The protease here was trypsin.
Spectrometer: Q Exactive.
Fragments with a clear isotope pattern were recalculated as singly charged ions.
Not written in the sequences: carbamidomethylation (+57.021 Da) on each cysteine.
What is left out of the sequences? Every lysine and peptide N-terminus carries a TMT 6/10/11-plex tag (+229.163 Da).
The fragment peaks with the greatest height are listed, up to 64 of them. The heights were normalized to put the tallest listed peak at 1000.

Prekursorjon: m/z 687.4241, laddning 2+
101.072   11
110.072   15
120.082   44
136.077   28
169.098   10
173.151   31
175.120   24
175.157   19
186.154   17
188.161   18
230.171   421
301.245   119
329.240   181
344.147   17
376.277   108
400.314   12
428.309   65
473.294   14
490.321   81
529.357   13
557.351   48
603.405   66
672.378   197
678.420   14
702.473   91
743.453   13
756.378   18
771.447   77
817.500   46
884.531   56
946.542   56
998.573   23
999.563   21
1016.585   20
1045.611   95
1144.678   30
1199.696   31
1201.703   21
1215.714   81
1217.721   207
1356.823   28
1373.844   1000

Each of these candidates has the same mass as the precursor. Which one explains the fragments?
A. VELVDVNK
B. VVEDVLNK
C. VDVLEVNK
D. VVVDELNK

Option B, VVEDVLNK.

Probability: 0.99
Peak assignments: 376.28 -> y1, 490.32 -> y2, 603.41 -> y3, 702.47 -> y4, 817.50 -> y5, 946.54 -> y6, 1045.61 -> y7, 329.24 -> b1, 428.31 -> b2, 557.35 -> b3, 672.38 -> b4, 771.45 -> b5, 884.53 -> b6, 998.57 -> b7, 473.29 -> y2-NH3, 301.25 -> a1, 400.31 -> a2, 529.36 -> a3, 743.45 -> a5, 678.42 -> precursor-H2O^2, 1373.84 -> precursor, 344.15 -> VED internal, 230.17 -> intact tag